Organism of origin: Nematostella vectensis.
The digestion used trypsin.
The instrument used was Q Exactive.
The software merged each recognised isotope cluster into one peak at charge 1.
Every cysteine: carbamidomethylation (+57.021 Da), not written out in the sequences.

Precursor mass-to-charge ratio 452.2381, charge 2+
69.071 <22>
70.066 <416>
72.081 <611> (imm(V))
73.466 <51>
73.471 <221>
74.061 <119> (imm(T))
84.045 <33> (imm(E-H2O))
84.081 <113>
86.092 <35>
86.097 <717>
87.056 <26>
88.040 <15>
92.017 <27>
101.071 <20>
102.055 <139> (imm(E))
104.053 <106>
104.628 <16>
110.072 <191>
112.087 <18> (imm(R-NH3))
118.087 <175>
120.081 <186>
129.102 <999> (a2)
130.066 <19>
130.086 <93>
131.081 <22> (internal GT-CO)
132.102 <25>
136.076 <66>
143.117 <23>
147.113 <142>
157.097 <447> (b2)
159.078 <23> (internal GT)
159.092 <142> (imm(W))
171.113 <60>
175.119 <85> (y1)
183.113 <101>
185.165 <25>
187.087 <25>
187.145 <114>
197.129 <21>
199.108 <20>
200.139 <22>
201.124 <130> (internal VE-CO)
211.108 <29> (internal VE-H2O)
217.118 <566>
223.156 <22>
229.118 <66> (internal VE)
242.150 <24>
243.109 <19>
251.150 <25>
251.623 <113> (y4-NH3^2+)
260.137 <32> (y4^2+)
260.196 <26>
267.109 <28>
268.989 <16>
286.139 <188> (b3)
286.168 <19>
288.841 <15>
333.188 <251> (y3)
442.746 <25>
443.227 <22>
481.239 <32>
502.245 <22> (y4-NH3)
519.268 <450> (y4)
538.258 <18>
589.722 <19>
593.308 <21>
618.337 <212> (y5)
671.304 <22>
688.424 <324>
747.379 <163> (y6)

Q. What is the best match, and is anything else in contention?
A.
* GVEVWGTR | 90%

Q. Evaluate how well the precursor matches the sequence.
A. Since the calculated m/z is 452.2378, the error works out to +0.7 ppm.

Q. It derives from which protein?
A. Thyroglobulin type-1 domain-containing protein (NEMVEDRAFT_v1g107566, A7S7C0), residues 188 to 195 (shared; other genes: 1).